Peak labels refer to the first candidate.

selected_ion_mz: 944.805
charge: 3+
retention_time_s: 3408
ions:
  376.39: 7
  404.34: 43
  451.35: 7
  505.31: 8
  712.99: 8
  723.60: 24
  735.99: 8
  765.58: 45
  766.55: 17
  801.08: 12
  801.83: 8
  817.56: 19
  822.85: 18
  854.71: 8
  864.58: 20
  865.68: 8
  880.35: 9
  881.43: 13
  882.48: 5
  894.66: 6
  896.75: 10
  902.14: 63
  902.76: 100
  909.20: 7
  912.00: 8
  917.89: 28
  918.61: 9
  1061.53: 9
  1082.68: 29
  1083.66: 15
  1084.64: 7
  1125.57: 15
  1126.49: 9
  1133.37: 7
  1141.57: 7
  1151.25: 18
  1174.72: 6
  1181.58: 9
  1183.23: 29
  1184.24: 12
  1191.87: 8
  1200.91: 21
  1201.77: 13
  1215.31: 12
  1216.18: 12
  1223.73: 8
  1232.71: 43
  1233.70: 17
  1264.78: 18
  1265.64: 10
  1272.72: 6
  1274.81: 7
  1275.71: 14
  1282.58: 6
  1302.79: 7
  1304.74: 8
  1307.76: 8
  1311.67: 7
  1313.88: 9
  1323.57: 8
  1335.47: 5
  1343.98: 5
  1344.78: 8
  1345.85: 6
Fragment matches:
  765.58 y4
  404.34 b1
  1082.68 y7
  723.60 y10 2+
  864.58 y5
  817.56 b11-H2O 2+
  1125.57 b7
  1083.66 y7 iso1
  881.43 b5
  1215.31 y18 2+
  918.61 y6-NH3
  1126.49 b7 iso1
  854.71 y12 2+
  1191.87 b18 2+
  505.31 b2
  912.00 y13 2+
  735.99 b10-H2O 2+
  1344.78 y9
  865.68 y5 iso1
  451.35 y1
  376.39 a1
  1345.85 y9 iso1
  1272.72 b8
  882.48 b5 iso1
Candidates:
1) [+304.2054]-VTM[+15.9949]NDEDM[+15.9949]DTYVFAVGTRK[+304.2054] (confidence 99%)
Mods: an iTRAQ 8-plex tag on the N-terminus, oxidation on M3, oxidation on M8 and an iTRAQ 8-plex tag on K19; Monoisotopic mass: 2831.3931 Da; Bonds covered: 12 of 18; Neutral mass: 2831.393 Da; Order not fixed by the main ion series: M3-D5, Y11-V12, F13-A14, G16-R18

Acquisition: Sampled organism(s): Rattus rattus. Experimental condition: material: INS-1E insulinoma cells; strain: INS-1E. Peptides were generated by digestion with trypsin. Peptides were fragmented with CID and the spectra were recorded on LTQ Orbitrap Velos. MS2 resolution: low (0.5 m/z tolerance).